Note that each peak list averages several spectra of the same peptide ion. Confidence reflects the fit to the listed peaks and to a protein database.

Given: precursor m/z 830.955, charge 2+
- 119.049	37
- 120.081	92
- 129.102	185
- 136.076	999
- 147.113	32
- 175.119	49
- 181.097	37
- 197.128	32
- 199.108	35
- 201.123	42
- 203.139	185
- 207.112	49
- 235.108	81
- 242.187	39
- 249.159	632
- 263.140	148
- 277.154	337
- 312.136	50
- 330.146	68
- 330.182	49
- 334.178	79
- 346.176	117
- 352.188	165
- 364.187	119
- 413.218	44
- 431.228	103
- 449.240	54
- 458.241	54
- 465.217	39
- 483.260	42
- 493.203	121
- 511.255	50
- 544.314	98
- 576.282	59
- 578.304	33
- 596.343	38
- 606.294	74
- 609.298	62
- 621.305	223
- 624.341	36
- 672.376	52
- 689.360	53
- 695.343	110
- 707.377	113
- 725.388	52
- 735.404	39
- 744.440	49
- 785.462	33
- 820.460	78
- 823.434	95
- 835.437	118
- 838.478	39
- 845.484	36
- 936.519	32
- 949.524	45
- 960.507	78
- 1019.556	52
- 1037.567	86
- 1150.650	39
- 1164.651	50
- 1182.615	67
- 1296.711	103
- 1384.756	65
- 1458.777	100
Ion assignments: y2 = 203.139; y6 = 695.343; y7 = 823.434; y8 = 936.519; y9 = 1037.567; y10 = 1150.650; y12 = 1384.756; b2 = 277.154; b3 = 364.187; b4 = 511.255; b5 = 624.341; b6 = 725.388; b7 = 838.478; b10 = 1164.651; b12 = 1458.777; y9-H2O = 1019.556; b3-H2O = 346.176; b6-H2O = 707.377; b7-H2O = 820.460; b8-NH3 = 949.524; a2 = 249.159; a4 = 483.260; a5 = 596.343; internal PT-H2O = 181.097; internal PT = 199.108; internal LS = 201.123; internal SF-CO = 207.112; internal SF = 235.108; internal LK = 242.187; internal PTM-H2O = 312.136; internal PTM = 330.146; internal SFLT = 449.240; internal KPTM = 458.241; internal PTMYI = 606.294; imm(F) = 120.081; imm(Y) = 136.076
Call: YLSFLTLKPTMYIA
Assignment confidence: 99%
Molecular formula: C81H125N15O20S | Backbone bonds with an ion: 9 of 13 | Species: Escherichia coli

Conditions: Taxonomy: Escherichia coli. Peptide fragmentation: HCD.